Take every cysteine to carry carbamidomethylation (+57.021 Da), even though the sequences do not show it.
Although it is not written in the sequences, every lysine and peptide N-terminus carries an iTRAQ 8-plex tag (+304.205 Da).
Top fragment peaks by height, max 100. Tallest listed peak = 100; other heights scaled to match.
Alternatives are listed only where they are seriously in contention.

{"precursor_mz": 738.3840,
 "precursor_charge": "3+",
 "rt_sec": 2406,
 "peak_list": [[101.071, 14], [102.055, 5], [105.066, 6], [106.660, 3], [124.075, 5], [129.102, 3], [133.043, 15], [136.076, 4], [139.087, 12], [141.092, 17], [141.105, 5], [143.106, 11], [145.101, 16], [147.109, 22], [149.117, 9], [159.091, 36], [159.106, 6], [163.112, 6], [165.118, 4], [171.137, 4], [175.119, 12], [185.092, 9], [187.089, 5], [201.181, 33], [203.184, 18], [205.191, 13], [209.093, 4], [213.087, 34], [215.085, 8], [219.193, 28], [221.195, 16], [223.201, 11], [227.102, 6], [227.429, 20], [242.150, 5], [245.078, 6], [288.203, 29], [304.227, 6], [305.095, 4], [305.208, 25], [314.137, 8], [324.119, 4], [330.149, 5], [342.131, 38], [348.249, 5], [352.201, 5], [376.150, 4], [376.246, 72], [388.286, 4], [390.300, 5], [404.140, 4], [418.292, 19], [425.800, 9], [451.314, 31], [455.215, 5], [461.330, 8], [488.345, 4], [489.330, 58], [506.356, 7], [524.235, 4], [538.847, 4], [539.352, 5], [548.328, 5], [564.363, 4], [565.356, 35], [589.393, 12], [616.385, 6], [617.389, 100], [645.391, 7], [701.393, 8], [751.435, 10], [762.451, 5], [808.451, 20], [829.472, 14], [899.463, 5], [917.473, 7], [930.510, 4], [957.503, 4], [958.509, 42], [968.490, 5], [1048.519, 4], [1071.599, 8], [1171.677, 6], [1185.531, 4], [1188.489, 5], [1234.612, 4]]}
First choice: AIQPDELSSCGWNK (prob. 0.99)
PTMs: only the fixed ones
Chemical formula: C82[13C]14H153N25[15N]2O30S
Calculated monoisotopic mass: 2212.1408 Da
Precursor mass error: -4.8 ppm
Matched intensity: 51%
Cleavages seen: 11 of 13
Assignments:
ion	m/z
y1+	451.31
y2+	565.36
y3+	751.44
y4+	808.45
y5+	968.49
b1+	376.25
b2+	489.33
b3+	617.39
b5+	829.47
b6+	958.51
b7+	1071.60
y2-NH3+	548.33
a1+	348.25
a2+	461.33
a3+	589.39
a6+	930.51
int. PD-CO	185.09
int. PD	213.09
int. IQ	242.15
imm Q	101.07
imm E	102.06
imm C(cam)	133.04
imm W	159.09
cleaved tag	305.21

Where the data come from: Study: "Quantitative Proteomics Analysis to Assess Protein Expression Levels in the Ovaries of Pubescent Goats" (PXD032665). Organism of origin: Capra hircus. Sample conditions: strain: Anhui white goat; material: ovary; itraq mix: prepubertal and pubertal ovaries. Proteolytic enzyme: trypsin. Data were collected on Q Exactive HF.